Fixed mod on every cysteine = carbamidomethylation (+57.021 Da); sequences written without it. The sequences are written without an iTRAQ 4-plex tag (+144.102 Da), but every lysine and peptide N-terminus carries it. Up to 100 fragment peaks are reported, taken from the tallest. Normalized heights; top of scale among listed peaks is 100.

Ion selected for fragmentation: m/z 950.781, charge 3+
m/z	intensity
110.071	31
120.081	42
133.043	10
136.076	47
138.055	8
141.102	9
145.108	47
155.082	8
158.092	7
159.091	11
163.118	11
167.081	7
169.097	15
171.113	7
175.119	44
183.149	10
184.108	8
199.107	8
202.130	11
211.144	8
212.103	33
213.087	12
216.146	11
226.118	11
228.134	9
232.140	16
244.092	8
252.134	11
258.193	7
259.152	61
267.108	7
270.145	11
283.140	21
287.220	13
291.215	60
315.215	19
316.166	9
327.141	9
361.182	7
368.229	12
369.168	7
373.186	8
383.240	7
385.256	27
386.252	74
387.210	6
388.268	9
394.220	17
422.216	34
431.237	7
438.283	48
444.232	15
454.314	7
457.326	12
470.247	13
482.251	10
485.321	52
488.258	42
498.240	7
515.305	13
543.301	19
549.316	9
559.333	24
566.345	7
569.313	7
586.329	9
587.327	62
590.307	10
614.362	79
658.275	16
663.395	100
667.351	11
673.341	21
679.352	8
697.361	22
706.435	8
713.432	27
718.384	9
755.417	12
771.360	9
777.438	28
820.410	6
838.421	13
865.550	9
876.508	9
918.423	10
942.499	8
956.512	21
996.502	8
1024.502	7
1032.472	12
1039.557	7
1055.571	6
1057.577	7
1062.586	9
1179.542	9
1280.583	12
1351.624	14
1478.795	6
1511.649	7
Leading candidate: GIAVEVQDTPNACATFNFLCHEGR, probability 0.99
Mods: only the fixed ones
Molecular formula: C119[13C]3H188N35[15N]O39S2
Theoretical neutral mass: 2849.3347 Da
Share of listed intensity explained: 36%
Bonds covered: 20 of 23
Protein match: NADH dehydrogenase [ubiquinone] 1 alpha subcomplex assembly factor 3 (Ndufaf3, Q9JKL4)
Species: Mus musculus
Identified fragments:
imm. H 110.071
imm. F 120.081
imm. C(cam) 133.043
whole tag 145.108
y(1)-NH3 158.092
y(1) 175.119
b(1) 202.130
y(2) 232.140
internal-PNA 283.140
a(2) 287.220
b(2) 315.215
y(3) 361.182
b(3) 386.252
a(4) 457.326
b(4) 485.321
y(4) 498.240
b(5) 614.362
y(5) 658.275
b(6) 713.432
y(6) 771.360
y(7) 918.423
b(8) 956.512
y(8) 1032.472
b(9)-H2O 1039.557
b(9) 1057.577
y(9) 1179.542
y(10) 1280.583
y(11) 1351.624
y(12) 1511.649

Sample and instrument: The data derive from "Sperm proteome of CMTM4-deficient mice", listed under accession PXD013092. The material is from Mus musculus. Experimental condition: material: sperm; itraq mix: Cmtm4 knockout and wild type. Digested with trypsin. Which instrument? Q Exactive.